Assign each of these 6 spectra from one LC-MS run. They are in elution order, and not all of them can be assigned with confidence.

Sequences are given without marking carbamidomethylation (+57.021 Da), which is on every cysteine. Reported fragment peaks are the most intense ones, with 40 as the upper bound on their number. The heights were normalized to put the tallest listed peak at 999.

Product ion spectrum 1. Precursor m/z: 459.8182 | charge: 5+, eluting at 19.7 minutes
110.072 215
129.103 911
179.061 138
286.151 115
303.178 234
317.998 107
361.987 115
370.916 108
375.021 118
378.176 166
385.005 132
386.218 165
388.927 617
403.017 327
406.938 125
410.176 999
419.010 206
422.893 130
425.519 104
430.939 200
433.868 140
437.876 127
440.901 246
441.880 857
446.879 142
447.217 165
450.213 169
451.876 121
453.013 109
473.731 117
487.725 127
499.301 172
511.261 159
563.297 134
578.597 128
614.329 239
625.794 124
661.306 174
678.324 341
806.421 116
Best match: AKNEQEHHAGGDSQKDIM[+15.9949]QR
Estimated confidence: 90%
Fragment ions: 110.072 = H immonium, 303.178 = y2, 386.218 = y3-CH4SO, 425.519 = b12^3, 450.213 = y3, 487.725 = b8^2, 499.301 = y4-CH4SO, 511.261 = y8^2, 563.297 = y4, 614.329 = y5-CH4SO, 625.794 = y11^2, 661.306 = y12^2, 678.324 = y5, 806.421 = y6

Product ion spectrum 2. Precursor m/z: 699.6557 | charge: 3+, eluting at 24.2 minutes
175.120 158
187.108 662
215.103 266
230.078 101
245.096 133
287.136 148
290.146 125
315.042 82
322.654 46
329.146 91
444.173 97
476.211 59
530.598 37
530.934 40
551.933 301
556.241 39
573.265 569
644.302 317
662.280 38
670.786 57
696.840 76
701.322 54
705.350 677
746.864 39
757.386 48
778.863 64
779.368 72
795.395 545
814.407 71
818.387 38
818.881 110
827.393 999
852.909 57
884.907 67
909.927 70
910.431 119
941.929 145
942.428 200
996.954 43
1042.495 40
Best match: DVNDPM[+15.9949]PNRGGNGLAPGEDR
Estimated confidence: 99%
Fragment ions: 175.120 = y1, 187.108 = a2, 215.103 = b2, 230.078 = int. ND, 245.096 = int. PM[+15.9949], 287.136 = y5^2, 290.146 = y2, 322.654 = y6^2, 329.146 = b3, 444.173 = b4, 476.211 = y4, 556.241 = y5-NH3, 573.265 = y5, 644.302 = y6, 662.280 = b13-NH3^2, 670.786 = b13^2, 696.840 = y14-NH3^2, 705.350 = y14^2, 746.864 = y15-CH4SO^2, 757.386 = y7, 778.863 = y15^2, 779.368 = y15^2 isotope, 795.395 = y16-CH4SO^2, 814.407 = y8, 818.387 = y16-H2O^2, 818.881 = y16-NH3^2, 827.393 = y16^2, 852.909 = y17-CH4SO^2, 884.907 = y17^2, 909.927 = y18-CH4SO^2, 910.431 = y18-CH4SO^2 isotope, 941.929 = y18^2, 942.428 = y18^2 isotope, 1042.495 = y11

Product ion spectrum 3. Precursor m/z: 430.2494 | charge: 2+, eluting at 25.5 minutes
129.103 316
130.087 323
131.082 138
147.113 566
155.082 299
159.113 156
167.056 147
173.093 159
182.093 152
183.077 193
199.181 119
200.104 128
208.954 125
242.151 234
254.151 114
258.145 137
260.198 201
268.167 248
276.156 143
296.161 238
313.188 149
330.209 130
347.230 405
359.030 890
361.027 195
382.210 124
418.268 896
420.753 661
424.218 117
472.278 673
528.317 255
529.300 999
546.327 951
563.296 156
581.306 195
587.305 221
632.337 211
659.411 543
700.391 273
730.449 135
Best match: Q[+0.9840]AIQASIK
Estimated confidence: 55%
Next best: QAIQASIK at M+1 (prob. 40%)
The extra dalton could be deamidation or an isotope peak.
Fragment ions, taking the likeliest candidate: 129.103 = y1-H2O, 130.087 = y1-NH3, 147.113 = y1, 173.093 = a2, 183.077 = b2-H2O, 200.104 = int. QA, 242.151 = int. IQ, 260.198 = y2, 296.161 = b3-H2O, 313.188 = int. AIQ, 330.209 = y6^2, 347.230 = y3, 418.268 = y4, 424.218 = b4-H2O, 528.317 = y5-H2O, 529.300 = y5-NH3, 546.327 = y5, 659.411 = y6, 730.449 = y7

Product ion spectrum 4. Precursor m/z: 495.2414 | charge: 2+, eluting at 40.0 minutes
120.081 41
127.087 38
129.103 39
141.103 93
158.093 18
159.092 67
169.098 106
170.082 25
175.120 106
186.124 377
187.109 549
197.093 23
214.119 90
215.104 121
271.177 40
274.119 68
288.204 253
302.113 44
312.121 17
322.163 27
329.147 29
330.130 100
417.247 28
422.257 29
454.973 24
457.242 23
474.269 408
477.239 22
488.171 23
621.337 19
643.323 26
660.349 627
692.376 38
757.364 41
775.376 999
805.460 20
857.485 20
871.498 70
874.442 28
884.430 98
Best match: N[+0.9840]VDWGEIR
Estimated confidence: 99%
Fragment ions: 158.093 = y1-NH3, 159.092 = W immonium, 175.120 = y1, 187.109 = a2, 197.093 = b2-H2O, 215.104 = b2, 271.177 = y2-NH3, 274.119 = int. DW-CO, 288.204 = y2, 302.113 = int. DW, 312.121 = b3-H2O, 322.163 = y5-NH3^2, 330.130 = b3, 417.247 = y3, 457.242 = y4-NH3, 474.269 = y4, 643.323 = y5-NH3, 660.349 = y5, 757.364 = y6-H2O, 775.376 = y6, 874.442 = y7

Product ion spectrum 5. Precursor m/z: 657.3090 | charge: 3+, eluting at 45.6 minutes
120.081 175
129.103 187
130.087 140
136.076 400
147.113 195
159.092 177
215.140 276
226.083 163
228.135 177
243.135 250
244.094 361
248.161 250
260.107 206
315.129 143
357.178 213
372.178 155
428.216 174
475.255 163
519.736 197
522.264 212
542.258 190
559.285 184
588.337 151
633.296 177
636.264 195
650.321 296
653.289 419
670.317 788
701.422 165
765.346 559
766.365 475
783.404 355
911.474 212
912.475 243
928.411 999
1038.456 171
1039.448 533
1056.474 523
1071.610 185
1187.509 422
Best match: INEANQLMQYDQ[+0.9840]CLTK
Estimated confidence: 99%
Fragment ions: 129.103 = y1-H2O, 130.087 = y1-NH3, 136.076 = Y immonium, 147.113 = y1, 215.140 = int. LT, 226.083 = int. NE-H2O, 228.135 = b2, 244.094 = int. NE, 248.161 = y2, 260.107 = int. MQ, 315.129 = int. NEA, 357.178 = b3, 428.216 = b4, 519.736 = y8-H2O^2, 542.258 = b5, 633.296 = y5-NH3, 650.321 = y5, 653.289 = b6-NH3, 670.317 = b6, 765.346 = y6, 783.404 = b7, 928.411 = y7, 1038.456 = y8-H2O, 1039.448 = y8-NH3, 1056.474 = y8, 1187.509 = y9

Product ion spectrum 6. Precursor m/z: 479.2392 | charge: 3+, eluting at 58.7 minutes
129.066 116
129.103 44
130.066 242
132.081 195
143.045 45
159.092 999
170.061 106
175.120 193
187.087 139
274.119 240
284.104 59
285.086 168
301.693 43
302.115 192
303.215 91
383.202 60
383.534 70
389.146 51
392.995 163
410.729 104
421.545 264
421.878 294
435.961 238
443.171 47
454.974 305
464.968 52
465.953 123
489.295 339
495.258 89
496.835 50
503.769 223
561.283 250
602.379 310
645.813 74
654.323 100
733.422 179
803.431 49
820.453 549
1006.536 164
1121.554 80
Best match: GAWDWSMLWKR
Estimated confidence: 99%
Fragment ions: 129.066 = b2, 159.092 = W immonium, 175.120 = y1, 274.119 = int. WS, 301.693 = y4^2, 302.115 = int. WD, 303.215 = y2, 389.146 = int. DWS, 410.729 = y6^2, 489.295 = y3, 495.258 = y7-NH3^2, 503.769 = y7^2, 561.283 = y8^2, 602.379 = y4, 645.813 = y9-NH3^2, 654.323 = y9^2, 733.422 = y5, 803.431 = y6-NH3, 820.453 = y6, 1006.536 = y7, 1121.554 = y8

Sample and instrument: This sample is of Homo sapiens origin. The sample was digested using trypsin. Fragmentation method: HCD.